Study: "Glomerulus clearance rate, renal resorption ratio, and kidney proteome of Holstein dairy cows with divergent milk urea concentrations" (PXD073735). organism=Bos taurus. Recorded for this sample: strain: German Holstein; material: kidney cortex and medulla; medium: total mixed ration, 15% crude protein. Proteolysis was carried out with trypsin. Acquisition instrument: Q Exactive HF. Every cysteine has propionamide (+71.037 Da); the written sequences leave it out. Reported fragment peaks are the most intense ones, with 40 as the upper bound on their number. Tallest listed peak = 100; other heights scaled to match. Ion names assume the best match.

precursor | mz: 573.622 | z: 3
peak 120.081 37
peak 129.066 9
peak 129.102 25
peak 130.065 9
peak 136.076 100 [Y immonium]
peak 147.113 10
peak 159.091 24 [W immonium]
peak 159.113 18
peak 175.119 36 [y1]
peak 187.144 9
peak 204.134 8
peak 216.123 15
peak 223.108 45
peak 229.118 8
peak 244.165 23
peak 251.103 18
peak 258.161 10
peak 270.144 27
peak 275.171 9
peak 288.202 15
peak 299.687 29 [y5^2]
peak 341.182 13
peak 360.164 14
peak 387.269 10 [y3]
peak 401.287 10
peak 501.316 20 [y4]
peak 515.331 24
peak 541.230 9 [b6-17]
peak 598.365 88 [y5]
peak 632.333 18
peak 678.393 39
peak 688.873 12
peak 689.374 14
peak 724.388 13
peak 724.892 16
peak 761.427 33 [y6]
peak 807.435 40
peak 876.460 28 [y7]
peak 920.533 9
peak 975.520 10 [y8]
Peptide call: GDANTVWVDYPNIVR
Reliability: 0.98
Modified residues: none
Monoisotopic mass: 1717.8424 Da
Intensity explained: 43%
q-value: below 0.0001